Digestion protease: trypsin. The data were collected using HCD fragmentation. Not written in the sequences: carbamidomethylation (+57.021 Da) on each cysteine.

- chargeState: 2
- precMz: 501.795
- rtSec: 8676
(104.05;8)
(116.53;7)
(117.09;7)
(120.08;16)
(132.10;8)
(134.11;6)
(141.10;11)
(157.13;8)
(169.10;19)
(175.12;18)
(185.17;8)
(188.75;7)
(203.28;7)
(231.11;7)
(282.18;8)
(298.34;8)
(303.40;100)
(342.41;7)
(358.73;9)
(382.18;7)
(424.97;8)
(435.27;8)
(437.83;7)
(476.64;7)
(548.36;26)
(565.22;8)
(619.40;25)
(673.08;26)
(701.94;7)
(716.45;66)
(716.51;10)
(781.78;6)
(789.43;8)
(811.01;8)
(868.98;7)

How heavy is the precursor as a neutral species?
Multiplying (m/z − 1.00728) by 2 gives a neutral mass of 1001.575 Da.

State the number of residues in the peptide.
The peptide has 8 residues.

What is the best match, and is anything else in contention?
(+42.01)-MLPAIIFR (firm)

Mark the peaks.
104.05 → immonium M
120.08 → immonium F
175.12 → y1
282.18 → int. LPA
358.73 → y6++
435.27 → y3
548.36 → y4
619.40 → y5
716.45 → y6

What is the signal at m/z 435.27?
Ion y3 is the peak at m/z 435.27: the last 3 residues (IFR), charge 1+.